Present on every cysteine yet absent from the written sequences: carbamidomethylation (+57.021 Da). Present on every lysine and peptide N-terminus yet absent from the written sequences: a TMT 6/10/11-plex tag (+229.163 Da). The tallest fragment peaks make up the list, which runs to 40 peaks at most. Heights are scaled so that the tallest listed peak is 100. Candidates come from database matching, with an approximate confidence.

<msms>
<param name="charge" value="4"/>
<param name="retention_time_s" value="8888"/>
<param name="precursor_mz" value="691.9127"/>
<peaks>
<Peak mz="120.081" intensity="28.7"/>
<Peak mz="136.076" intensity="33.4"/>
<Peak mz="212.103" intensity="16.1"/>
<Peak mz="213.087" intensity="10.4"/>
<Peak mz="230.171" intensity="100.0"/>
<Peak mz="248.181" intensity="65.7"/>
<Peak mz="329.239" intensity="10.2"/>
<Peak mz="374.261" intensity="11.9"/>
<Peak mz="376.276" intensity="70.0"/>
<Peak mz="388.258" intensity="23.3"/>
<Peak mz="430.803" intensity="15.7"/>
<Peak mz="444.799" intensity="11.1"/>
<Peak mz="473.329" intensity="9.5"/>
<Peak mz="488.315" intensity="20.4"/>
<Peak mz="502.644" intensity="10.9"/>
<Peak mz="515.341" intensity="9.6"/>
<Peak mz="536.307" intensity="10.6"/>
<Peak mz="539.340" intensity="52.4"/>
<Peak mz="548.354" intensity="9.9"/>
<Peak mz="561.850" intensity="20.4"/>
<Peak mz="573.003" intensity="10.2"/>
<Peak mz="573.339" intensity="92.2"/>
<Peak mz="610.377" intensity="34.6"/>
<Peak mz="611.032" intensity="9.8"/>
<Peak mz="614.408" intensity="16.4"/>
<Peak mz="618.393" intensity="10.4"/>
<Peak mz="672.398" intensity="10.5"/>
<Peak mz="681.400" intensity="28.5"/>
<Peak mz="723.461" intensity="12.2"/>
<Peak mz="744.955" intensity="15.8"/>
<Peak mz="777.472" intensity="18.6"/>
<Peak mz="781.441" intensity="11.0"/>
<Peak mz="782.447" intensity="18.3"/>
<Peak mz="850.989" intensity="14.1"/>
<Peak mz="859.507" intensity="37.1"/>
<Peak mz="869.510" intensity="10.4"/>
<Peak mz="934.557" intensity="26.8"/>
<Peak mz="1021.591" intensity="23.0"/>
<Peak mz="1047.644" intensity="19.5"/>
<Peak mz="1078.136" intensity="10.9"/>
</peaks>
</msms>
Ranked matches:
1. KTSLSFLNRPDLPNLAYK [99%]
PTMs: only the fixed ones
Formula: C119[13C]12H213N28[15N]3O33
Calculated monoisotopic mass: 2763.6256 Da
Mass error: -1.4 ppm
Intensity explained: 75%
Cleavages seen: 12 of 17
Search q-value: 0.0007
Protein match: Palmitoyl-protein thioesterase ABHD10, mitochondrial (ABHD10, Q9NUJ1)
Protein positions: 52-69
Measured neutral mass: 2763.622 Da
Stretches of unproven order: K1-S3, N8-R9, P10-D11, P13-N14
Explained peaks:
m/z 230.171: intact tag
m/z 573.339: b11^3
m/z 376.276: y1
m/z 539.340: y2
m/z 859.507: b11^2
m/z 610.377: y3
m/z 136.076: imm. Y
m/z 120.081: imm. F
m/z 681.400: b14^3
m/z 934.557: y6
m/z 388.258: b3^2
m/z 1021.591: b14^2
m/z 488.315: b5^2
m/z 561.850: b6^2
m/z 1047.644: y7
m/z 212.103: int PN
m/z 744.955: b9-17^2
m/z 850.989: b11-17^2
m/z 723.461: y4
m/z 444.799: b4^2
m/z 1078.136: b15^2
m/z 502.644: b9^3
m/z 213.087: int PD
m/z 618.393: b7^2
m/z 611.032: b12^3

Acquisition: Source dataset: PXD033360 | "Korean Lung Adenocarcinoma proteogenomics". Species: Homo sapiens. Sample conditions: material: lung tissue; clinical group: never-smoker lung adenocarcinoma without EGFR or ALK alteration; extract: tryptic peptides, high-pH reversed-phase fraction, global proteome; fraction: 5. Proteins were subjected to digestion with trypsin. Setup: Q Exactive, HCD.